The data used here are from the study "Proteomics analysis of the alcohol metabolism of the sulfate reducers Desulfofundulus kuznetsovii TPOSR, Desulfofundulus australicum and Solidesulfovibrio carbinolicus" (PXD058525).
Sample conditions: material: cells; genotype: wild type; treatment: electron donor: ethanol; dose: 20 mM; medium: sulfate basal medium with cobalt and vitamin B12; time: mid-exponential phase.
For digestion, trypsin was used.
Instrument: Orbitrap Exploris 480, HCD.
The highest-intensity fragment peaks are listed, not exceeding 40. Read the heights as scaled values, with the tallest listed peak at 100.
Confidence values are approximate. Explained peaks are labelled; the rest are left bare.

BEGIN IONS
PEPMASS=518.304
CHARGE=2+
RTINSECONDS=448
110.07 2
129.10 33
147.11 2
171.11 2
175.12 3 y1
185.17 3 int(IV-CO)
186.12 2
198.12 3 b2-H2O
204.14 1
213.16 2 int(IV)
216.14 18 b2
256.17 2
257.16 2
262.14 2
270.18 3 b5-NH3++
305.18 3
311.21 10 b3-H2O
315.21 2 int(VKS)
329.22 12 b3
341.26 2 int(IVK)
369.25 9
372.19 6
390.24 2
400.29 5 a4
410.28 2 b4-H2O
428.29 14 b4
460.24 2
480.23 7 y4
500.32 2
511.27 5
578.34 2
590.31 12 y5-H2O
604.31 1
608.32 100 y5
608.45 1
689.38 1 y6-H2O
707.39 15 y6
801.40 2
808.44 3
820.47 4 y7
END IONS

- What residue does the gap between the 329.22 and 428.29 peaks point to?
  The difference is 99.07, which corresponds to valine (V), residue mass 99.07.

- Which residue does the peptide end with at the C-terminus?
  R = arginine.

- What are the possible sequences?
  KSIVKSM(ox)AR
Estimated probability: 0.99

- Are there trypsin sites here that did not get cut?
  2, on the C-terminal side of K1 and K5.

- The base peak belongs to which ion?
  m/z 608.32 represents y5, namely the last 5 residues (KSMAR), charge 1+.